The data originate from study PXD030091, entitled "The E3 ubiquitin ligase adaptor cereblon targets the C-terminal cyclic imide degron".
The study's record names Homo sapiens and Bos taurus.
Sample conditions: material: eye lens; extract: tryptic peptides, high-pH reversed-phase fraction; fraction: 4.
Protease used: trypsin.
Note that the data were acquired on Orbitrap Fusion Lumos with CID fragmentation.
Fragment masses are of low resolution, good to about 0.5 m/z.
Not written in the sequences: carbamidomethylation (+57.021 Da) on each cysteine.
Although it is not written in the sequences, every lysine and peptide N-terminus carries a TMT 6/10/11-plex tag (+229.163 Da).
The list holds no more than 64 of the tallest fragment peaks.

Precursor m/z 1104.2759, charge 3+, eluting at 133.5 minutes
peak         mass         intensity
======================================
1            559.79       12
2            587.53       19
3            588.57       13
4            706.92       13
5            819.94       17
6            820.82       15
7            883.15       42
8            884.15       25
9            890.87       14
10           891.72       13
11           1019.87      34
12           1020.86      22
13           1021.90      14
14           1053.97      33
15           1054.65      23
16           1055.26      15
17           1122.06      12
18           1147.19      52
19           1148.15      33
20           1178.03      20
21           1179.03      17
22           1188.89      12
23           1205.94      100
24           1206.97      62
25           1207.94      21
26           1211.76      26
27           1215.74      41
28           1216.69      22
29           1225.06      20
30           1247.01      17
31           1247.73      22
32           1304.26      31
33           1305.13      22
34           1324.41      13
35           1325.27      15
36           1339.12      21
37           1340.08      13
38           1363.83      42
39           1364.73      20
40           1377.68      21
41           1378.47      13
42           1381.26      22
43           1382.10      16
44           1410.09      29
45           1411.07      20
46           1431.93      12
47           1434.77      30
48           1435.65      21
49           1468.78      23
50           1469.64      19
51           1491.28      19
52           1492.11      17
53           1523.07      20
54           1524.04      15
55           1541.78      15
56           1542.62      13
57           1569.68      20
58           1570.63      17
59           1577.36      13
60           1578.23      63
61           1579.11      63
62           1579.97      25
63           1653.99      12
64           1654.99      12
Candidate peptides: {"TLNFNAEGEPELLMLANWRPAQPLK": "highly likely"}
Formula: C145[13C]8H242N36[15N]2O41S; Monoisotopic mass: 3309.7949 Da; Error: +3.3 ppm; Matched intensity: 32%; Backbone bonds with an ion: 11 of 24; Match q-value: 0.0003; Measured neutral mass: 3309.806 Da; Stretches of unproven order: L2-N3, F4-N5, G8-E9, P10-E11, L12-M14, W18-K25
Ions assigned:
b6 890.87
b7 1019.87
b7 isotope 1020.86
y16++ 1053.97
b9-NH3 1188.89
b9 1205.94
b9 isotope 1206.97
y8 1225.06
y20++ 1247.01
y9 1339.12
y9 isotope 1340.08
y22++ 1377.68
y10 1410.09
y10 isotope 1411.07
b11 1431.93
y24++ 1491.28
y11 1523.07
y11 isotope 1524.04